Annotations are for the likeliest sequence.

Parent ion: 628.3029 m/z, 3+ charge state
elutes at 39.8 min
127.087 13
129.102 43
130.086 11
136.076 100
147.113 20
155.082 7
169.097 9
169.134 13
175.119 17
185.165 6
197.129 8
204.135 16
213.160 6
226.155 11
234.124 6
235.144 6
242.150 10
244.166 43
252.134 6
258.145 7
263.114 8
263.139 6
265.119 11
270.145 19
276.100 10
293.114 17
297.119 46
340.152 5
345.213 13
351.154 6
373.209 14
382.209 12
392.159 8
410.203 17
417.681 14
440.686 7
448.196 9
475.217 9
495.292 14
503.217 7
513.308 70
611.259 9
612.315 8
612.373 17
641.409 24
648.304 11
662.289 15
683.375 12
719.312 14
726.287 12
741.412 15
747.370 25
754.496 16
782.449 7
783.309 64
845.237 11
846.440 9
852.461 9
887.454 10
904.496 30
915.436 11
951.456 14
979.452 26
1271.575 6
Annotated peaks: [(129.102, "y1-H2O"), (130.086, "y1-NH3"), (136.076, "imm Y"), (147.113, "y1"), (226.155, "y2-H2O"), (244.166, "y2"), (252.134, "internal PAT-H2O"), (270.145, "internal PAT"), (345.213, "y3"), (392.159, "b7 2+"), (440.686, "b8 2+"), (448.196, "b4"), (495.292, "y5-H2O"), (513.308, "y5"), (611.259, "b5"), (612.373, "y6"), (662.289, "b6-CH4SO"), (719.312, "b7-CH4SO"), (726.287, "b6"), (741.412, "y7"), (783.309, "b7"), (887.454, "y8-NH3"), (915.436, "b9-CH4SO")]
Top candidate: SRGM[Oxidation]YDGPVYEVPATPK
Probability correct: 99%
Intensity explained: 51% | Cleavages seen: 11 of 16 | Taxon: Homo sapiens

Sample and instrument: The sample was sourced from Homo sapiens. Sample conditions: clinical group: histologically normal; time: fetal; material: gut; extract: basic reversed-phase peptide fractionation; method: basic reversed-phase fractionation, LTQ Orbitrap Elite; fraction: 04. Fragmentation | HCD.